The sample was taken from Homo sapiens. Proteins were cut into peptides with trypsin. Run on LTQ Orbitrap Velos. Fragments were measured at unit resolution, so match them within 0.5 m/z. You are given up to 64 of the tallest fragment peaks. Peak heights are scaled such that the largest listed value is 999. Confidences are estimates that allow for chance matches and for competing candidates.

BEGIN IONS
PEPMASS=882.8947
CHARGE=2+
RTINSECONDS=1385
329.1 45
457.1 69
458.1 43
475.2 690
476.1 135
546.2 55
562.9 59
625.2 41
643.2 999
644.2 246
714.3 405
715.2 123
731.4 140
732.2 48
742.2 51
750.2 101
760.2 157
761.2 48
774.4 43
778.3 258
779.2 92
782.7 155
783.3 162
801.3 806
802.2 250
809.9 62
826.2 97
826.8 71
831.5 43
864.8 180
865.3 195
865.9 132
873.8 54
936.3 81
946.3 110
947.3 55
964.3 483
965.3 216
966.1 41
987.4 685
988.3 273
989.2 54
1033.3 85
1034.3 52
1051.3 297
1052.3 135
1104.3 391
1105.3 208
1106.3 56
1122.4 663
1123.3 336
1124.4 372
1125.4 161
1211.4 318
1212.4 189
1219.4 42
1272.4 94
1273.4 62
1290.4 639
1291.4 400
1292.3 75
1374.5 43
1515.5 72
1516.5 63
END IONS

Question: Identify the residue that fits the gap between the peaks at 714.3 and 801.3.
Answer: The spacing comes out at 87.0. That corresponds to serine (S), residue mass 87.0.

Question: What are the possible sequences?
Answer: LSCSYSHWSAPAPQCK (prob. 0.99)

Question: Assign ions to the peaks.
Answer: 457.1: y4-18, 475.2: y4, 476.1: y4 iso1, 546.2: y5, 562.9: y10^2, 625.2: y6-18, 643.2: y6, 644.2: y6 iso1, 714.3: y7, 715.2: y7 iso1, 731.4: y13^2, 750.2: a7, 760.2: b7-18, 778.3: b7, 779.2: b7 iso1, 782.7: y14^2, 801.3: y8, 802.2: y8 iso1, 809.9: b15^2, 826.2: y15^2, 873.8: prec-18^2, 936.3: a8, 946.3: b8-18, 947.3: b8-18 iso1, 964.3: b8, 965.3: b8 iso1, 987.4: y9, 988.3: y9 iso1, 1033.3: b9-18, 1034.3: b9-18 iso1, 1051.3: b9, 1052.3: b9 iso1, 1104.3: b10-18, 1105.3: b10-18 iso1, 1122.4: b10, 1123.3: b10 iso1, 1124.4: y10, 1125.4: y10 iso1, 1211.4: y11, 1212.4: y11 iso1, 1219.4: b11, 1272.4: b12-18, 1273.4: b12-18 iso1, 1290.4: b12, 1291.4: b12 iso1, 1374.5: y12, 1515.5: b14, 1516.5: b14 iso1